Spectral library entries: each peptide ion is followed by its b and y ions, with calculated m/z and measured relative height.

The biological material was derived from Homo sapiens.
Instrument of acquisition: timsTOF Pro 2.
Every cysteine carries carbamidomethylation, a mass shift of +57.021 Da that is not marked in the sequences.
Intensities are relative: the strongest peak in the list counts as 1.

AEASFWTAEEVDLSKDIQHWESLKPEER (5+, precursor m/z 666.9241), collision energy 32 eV
<peaks>
'304.16': 0.359 y2
'429.74': 0.506 y7 2+
'530.26': 1.000 y4
'587.30': 0.435 y9 2+
'655.83': 0.588 y10 2+
'793.35': 0.594 b7
'833.91': 0.512 y13 2+
'858.47': 0.182 y7
'897.96': 0.177 y14 2+
'941.48': 0.429 y15 2+
'987.51': 0.235 y8
'993.43': 0.129 b9
'998.02': 0.747 y16 2+
'1055.53': 0.459 y17 2+
'1105.07': 0.388 y18 2+
'1169.59': 0.076 y19 2+
'1173.59': 0.359 y9
'1310.65': 0.112 y10
'1320.15': 0.318 y22 2+
</peaks>

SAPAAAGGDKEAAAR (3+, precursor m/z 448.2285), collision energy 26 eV
<peaks>
'256.13': 0.203 b3
'317.19': 0.181 y3
'323.19': 0.233 y6 2+
'388.23': 0.359 y4
'409.21': 0.428 y8 2+
'437.72': 0.332 y9 2+
'473.24': 0.564 y10 2+
'508.76': 1.000 y11 2+
'517.27': 0.723 y5
'526.26': 0.327 b7
'544.28': 0.428 y12 2+
'549.26': 0.166 b13 2+
'592.80': 0.272 y13 2+
'628.32': 0.131 y14 2+
'645.37': 0.188 y6
'760.39': 0.210 y7
'817.42': 0.285 y8
'874.44': 0.661 y9
'945.47': 0.210 y10
'1016.51': 0.319 y11
'1087.55': 0.146 y12
</peaks>

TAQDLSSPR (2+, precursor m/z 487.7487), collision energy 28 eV
<peaks>
'272.17': 0.182 y2
'301.15': 0.159 b3
'359.20': 0.159 y3
'416.18': 0.095 b4
'446.24': 0.690 y4
'559.32': 0.514 y5
'674.35': 1.000 y6
'802.41': 0.665 y7
'873.44': 0.101 y8
</peaks>

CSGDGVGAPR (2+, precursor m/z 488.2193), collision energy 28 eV
<peaks>
'343.21': 0.108 y3
'400.23': 0.402 y4
'499.30': 0.274 y5
'556.32': 1.000 y6
'633.23': 0.255 b7
'671.35': 0.632 y7
'728.37': 0.279 y8
'815.40': 0.593 y9
</peaks>

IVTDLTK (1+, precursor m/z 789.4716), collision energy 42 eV
<peaks>
'248.16': 0.394 y2
'314.21': 0.461 b3
'361.24': 0.433 y3
'429.23': 0.779 b4
'476.27': 0.750 y4
'542.32': 0.375 b5
'577.32': 0.904 y5
'643.37': 1.000 b6
'676.39': 0.192 y6
</peaks>

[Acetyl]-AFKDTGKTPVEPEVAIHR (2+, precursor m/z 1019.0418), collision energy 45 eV
<peaks>
'389.22': 0.325 b3
'425.26': 0.217 y3
'496.30': 0.315 y4
'504.25': 0.291 b4
'595.37': 0.340 y5
'605.29': 0.232 b5
'662.31': 0.138 b6
'790.41': 0.325 b7
'821.46': 0.345 y7
'891.46': 1.000 b8
'950.51': 0.172 y8
'988.51': 0.625 b9
'1087.58': 0.389 b10
'1146.63': 0.414 y10
'1216.62': 0.153 b11
'1247.67': 0.227 y11
'1432.79': 0.158 y13
'1533.84': 0.089 y14
</peaks>

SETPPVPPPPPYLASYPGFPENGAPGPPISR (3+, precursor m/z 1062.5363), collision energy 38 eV
<peaks>
'262.15': 0.301 y2
'569.34': 0.481 y5
'596.31': 0.222 y12 2+
'611.30': 0.606 b6
'626.36': 0.324 y6
'708.36': 0.384 b7
'723.41': 0.754 y7
'746.88': 1.000 y15 2+
'805.41': 0.107 b8
'828.41': 0.319 y16 2+
'851.47': 0.259 y9
'871.93': 0.236 y17 2+
'907.45': 0.287 y18 2+
'999.51': 0.185 b10
'1094.56': 0.107 y11
'1096.57': 0.310 b11
'1191.10': 0.259 y23 2+
'1191.61': 0.208 y12
'1288.15': 0.236 y25 2+
'1492.75': 0.139 y15
</peaks>

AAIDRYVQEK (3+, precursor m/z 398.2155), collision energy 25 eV
<peaks>
'276.16': 0.542 y2
'404.21': 0.465 y3
'411.73': 0.374 y6 2+
'469.24': 0.432 y7 2+
'503.28': 0.387 y4
'525.78': 1.000 y8 2+
'561.30': 0.574 y9 2+
'666.35': 0.697 y5
'789.43': 0.329 b7
'822.45': 0.310 y6
'937.47': 0.368 y7
'1050.56': 0.297 y8
</peaks>

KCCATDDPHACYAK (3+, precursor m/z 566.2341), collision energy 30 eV
<peaks>
'271.13': 0.170 y4 2+
'375.17': 1.000 y6 2+
'381.21': 0.311 y3
'423.70': 0.633 y7 2+
'449.16': 0.168 b3
'520.20': 0.322 b4
'541.24': 0.391 y4
'543.21': 0.199 b9 2+
'578.73': 0.024 b10 2+
'589.25': 0.322 y10 2+
'612.28': 0.460 y5
'621.25': 0.199 b5
'624.77': 0.253 y11 2+
'658.74': 0.497 b11 2+
'704.78': 0.277 y12 2+
'736.28': 0.205 b6
'740.28': 0.098 b12 2+
'749.34': 0.489 y6
'775.79': 0.088 b13 2+
'784.80': 0.168 y13 2+
'846.39': 0.125 y7
'851.30': 0.455 b7
'948.35': 0.053 b8
'961.42': 0.162 y8
'1177.49': 0.074 y10
</peaks>